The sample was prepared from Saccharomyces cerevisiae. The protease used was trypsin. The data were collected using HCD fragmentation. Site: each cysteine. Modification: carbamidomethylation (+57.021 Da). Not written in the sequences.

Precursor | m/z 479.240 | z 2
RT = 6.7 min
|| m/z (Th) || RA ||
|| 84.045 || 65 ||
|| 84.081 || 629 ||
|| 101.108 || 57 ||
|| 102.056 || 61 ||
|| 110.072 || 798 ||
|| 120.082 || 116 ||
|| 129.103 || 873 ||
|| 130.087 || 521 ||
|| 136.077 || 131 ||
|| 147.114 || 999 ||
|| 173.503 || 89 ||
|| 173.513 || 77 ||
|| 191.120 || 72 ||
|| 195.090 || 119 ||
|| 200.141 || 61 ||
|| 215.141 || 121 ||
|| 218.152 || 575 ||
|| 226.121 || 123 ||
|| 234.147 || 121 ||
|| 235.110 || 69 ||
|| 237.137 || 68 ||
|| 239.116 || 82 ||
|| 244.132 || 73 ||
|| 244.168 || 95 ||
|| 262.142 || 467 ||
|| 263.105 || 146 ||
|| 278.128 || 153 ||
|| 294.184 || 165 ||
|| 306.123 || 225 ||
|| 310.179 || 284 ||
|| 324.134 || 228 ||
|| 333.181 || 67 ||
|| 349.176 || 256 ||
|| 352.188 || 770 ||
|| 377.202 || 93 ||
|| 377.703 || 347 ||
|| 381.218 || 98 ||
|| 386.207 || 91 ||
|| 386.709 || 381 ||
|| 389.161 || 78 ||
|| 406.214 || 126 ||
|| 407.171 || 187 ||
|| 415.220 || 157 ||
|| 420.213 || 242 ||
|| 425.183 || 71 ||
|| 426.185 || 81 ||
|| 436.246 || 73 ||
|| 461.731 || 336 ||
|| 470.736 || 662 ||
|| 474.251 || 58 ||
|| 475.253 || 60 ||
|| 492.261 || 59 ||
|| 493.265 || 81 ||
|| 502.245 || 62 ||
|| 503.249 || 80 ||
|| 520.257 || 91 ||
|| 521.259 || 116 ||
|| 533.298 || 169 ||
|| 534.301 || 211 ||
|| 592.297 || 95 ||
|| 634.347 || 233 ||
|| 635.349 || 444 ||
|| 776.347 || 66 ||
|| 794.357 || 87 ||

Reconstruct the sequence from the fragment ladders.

Taking the precursor at m/z 479.240 with its charge of 2+, we get a neutral mass of 956.465 Da.

y ions: C-terminus first, starting mass water plus a proton (19.018):
y1 147.114: +128.096 = K
y2 262.142: +115.028 = D
y3 349.176: +87.034 = S
y4 420.213: +71.037 = A
y5 533.298: +113.085 = L/I
y6 634.347: +101.049 = T
Remainder from the last y ion to MH+: 323.13 = a gap, perhaps H + W

The b-ion series, read from the N-terminus, with a start of 1.007 (one proton):
b? 324.134: +323.127 = a gap, perhaps H + W
b? 425.183: +101.049 = T

Together the steps give [gap 323.127]TLASDK, with each open stretch written as its mass. Any L could be I.

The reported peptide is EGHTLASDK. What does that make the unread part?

323.127 Da is EGH, whose residues add up to 323.123.
Calculated mass 956.456 Da; observed 956.465 Da.

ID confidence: confident, 99%
Peak labels: y1 (147.114) | y2 (262.142) | y3 (349.176) | y4 (420.213) | y5 (533.298) | y6 (634.347) | y7^2 (386.207) | b3 (324.134) | b4 (425.183) | y1-H2O (129.103) | y1-NH3 (130.087) | y2-H2O (244.132) | y7-H2O^2 (377.202) | b3-H2O (306.123) | b4-H2O (407.171) | b5-H2O (520.257) | a1 (102.056) | imm(E-H2O) (84.045) | imm(K-NH3) (84.081) | imm(K) (101.108) | imm(H) (110.072)